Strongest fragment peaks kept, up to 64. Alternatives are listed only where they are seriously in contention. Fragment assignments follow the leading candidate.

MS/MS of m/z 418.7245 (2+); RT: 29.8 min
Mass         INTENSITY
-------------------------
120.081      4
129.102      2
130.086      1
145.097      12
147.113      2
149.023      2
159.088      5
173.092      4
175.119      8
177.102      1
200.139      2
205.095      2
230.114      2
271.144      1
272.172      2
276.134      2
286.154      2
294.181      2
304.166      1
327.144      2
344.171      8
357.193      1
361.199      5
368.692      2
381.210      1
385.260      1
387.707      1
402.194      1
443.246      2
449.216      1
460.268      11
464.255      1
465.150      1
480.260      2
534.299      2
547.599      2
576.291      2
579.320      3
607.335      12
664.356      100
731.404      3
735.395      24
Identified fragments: 664.356 is y5, 735.395 is y6, 607.335 is y4, 145.097 is a2, 460.268 is y3, 175.119 is y1, 344.171 is y2-NH3, 361.199 is y2, 173.092 is b2, 120.081 is Imm-F, 286.154 is internal VW, 230.114 is b3, 205.095 is internal GF, 276.134 is internal AGF, 304.166 is internal GFV, 177.102 is internal GF-CO
Peptide: TAGFVWR - 0.99
PTMs: none
Precursor error: +0.4 ppm
Explained intensity: 81%
Cleavages seen: 6 of 6
Protein: Mitochondrial NADH:ubiquinone oxidoreductase 16 kDa subunit (CHLRE_08g378050v5, Q6QAY0)
Protein's organism: Chlamydomonas reinhardtii
Neutral mass: 835.434 Da

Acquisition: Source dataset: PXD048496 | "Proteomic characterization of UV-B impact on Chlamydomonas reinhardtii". The sample was obtained from Chlamydomonas reinhardtii. Conditions of this sample: material: cells, membrane-enriched pellet; treatment: control (UV-B blocked); time: 16 h; medium: High Salt Medium. Digestion of the proteins employed trypsin. MS used: Q Exactive HF.